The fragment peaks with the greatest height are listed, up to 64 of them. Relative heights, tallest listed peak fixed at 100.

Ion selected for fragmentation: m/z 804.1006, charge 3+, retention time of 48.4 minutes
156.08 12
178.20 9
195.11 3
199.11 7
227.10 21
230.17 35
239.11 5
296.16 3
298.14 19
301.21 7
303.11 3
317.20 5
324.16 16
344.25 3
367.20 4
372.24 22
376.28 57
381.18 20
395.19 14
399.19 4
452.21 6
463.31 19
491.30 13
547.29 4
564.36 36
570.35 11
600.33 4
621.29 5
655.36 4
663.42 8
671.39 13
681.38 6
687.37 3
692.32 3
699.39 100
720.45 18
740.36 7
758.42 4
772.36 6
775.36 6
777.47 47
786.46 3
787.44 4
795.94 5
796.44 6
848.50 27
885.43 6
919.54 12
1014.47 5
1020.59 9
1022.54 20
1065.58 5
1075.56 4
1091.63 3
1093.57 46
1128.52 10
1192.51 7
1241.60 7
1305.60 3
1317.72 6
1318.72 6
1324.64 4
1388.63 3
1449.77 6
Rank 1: [TMT6plex]-AAPTEPPEAPEATAAGGVTSK[TMT6plex]
Confidence: 0.99
Calculated monoisotopic mass: 2409.2793 Da
Precursor mass error: +0.3 ppm
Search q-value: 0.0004
Organism: Mus musculus
Neutral mass: 2409.280 Da
Residues whose order the peaks leave open: P3-T4, P7-E8, P10-E11
Identified fragments: 195.11 PP internal, 199.11 PT internal, 227.10 EP internal, 230.17 cleaved tag, 298.14 PEA internal, 301.21 b1, 324.16 EPP internal, 344.25 a2, 372.24 b2, 376.28 y1, 395.19 PPEA internal, 399.19 APTE internal, 463.31 y2, 564.36 y3, 570.35 b4, 621.29 PPEAPE internal, 663.42 y4, 671.39 a5, 681.38 b5-H2O, 699.39 b5, 720.45 y5, 777.47 y6, 796.44 b6, 848.50 y7, 919.54 y8, 1020.59 y9, 1022.54 b8, 1065.58 a9, 1075.56 b9-H2O, 1091.63 y10, 1093.57 b9, 1317.72 y12, 1318.72 y12 13C

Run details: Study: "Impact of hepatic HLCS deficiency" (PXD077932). organism=Mus musculus. Sample details: run type: fraction series; material: liver; genotype: Hlcs floxed; time: 24 h fasted; tmt mix: eGFP-injected control and iCre-injected Hlcs liver knockout; fraction: 19. The enzyme used for digestion was trypsin. Run on Orbitrap Fusion Lumos, fragmented with HCD.